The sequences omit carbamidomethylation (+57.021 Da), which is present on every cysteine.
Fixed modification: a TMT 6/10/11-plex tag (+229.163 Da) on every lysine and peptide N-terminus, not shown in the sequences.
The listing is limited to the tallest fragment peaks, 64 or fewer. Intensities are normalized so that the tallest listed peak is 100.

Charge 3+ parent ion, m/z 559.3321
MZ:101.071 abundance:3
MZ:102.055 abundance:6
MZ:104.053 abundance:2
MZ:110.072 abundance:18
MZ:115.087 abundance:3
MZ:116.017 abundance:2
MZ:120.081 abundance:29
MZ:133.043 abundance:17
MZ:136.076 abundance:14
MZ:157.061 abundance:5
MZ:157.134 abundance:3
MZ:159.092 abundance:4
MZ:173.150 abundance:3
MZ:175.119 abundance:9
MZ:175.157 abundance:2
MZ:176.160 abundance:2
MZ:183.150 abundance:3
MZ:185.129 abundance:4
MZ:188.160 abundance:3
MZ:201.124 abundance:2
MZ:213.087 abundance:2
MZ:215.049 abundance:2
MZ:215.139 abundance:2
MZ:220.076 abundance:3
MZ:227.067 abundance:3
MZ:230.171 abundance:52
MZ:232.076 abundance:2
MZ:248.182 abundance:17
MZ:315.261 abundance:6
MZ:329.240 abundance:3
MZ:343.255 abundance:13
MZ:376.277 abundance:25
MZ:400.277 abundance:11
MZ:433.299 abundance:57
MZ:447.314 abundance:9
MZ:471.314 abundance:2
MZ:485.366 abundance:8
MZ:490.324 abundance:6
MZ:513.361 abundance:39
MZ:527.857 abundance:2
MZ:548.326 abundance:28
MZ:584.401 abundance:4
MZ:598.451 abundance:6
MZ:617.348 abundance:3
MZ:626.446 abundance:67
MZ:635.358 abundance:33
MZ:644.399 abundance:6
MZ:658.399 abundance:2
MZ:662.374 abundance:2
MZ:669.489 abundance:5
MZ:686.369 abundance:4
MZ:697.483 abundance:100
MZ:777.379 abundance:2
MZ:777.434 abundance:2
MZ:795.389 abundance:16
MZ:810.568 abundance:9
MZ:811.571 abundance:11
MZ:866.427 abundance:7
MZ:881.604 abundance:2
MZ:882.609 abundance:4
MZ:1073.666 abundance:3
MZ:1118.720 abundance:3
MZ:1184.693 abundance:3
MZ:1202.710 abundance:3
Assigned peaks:
C(cam) immonium: 133.043
internal LA-CO: 157.134
internal LA: 185.129
whole tag: 230.171
internal AC: 232.076
a1: 315.261
b1: 343.255
y1: 376.277
b2: 400.277
y2: 433.299
a3: 485.366
b3: 513.361
y3: 548.326
a4: 598.451
y4-H2O: 617.348
b4: 626.446
y4: 635.358
a5: 669.489
b5: 697.483
y5-H2O: 777.379
y5: 795.389
b6: 810.568
y6: 866.427
b7: 881.604
Top hit: LGLLALACSDGK
Assignment confidence: high, 99%
Molecular formula: C68[13C]8H132N16[15N]2O21S; Monoisotopic mass: 1674.9744 Da; Mass error: +0.0 ppm; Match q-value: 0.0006; Source protein: General transcription factor 3C polypeptide 2 (GTF3C2, Q8WUA4); Protein positions: 496-507; Organism: Homo sapiens

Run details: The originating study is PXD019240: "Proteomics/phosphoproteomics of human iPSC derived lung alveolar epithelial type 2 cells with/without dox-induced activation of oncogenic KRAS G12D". This sample is of Homo sapiens origin. The sample: strain: iPSC line with NKX2-1 GFP and SFTPC tdTomato reporters; material: iPSC-derived alveolar epithelial type 2 cells; genotype: doxycycline-inducible KRAS G12D in AAVS1; extract: whole proteome; tmt mix: doxycycline vs vehicle. The proteins underwent trypsin digestion. Acquisition instrument: Q Exactive HF-X. Fragments with a clear isotope pattern were recalculated as singly charged ions.